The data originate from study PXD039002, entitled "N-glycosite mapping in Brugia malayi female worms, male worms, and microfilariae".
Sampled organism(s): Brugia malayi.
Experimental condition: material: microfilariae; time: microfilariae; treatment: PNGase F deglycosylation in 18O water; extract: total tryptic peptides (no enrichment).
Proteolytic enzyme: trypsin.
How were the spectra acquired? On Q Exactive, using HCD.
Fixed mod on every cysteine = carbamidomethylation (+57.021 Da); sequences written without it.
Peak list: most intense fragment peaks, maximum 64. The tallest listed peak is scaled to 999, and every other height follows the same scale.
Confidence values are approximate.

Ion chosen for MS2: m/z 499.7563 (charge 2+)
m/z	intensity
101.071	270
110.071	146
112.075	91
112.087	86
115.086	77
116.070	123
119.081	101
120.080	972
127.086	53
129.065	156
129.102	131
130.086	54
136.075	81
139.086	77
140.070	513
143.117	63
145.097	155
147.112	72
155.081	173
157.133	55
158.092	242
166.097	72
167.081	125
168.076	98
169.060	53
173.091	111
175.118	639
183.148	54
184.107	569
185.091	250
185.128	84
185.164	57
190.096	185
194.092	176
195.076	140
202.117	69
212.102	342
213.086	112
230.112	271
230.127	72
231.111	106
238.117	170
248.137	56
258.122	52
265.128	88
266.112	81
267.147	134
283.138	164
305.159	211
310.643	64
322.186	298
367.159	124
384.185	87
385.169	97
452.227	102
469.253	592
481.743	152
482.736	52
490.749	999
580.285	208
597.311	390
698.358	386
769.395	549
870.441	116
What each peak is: 101.07 a1+, 112.09 immonium R-NH3, 120.08 immonium F, 145.10 internal TA-CO, 155.08 internal TA-H2O, 158.09 y1-NH3+, 173.09 internal TA, 175.12 y1+, 202.12 a2+, 212.10 b2-H2O+, 213.09 b2-NH3+, 230.11 b2+, 283.14 b3-H2O+, 305.16 y2-NH3+, 322.19 y2+, 384.19 b4-H2O+, 385.17 b4-NH3+, 452.23 y3-NH3+, 469.25 y3+, 490.75 precursor-H2O++, 580.29 y4-NH3+, 597.31 y4+, 698.36 y5+, 769.40 y6+, 870.44 y7+
Sequence: QTATQFFR
How sure: high, 99%
Mods: none
Intensity explained: 61%
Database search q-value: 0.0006
Measured neutral mass: 997.498 Da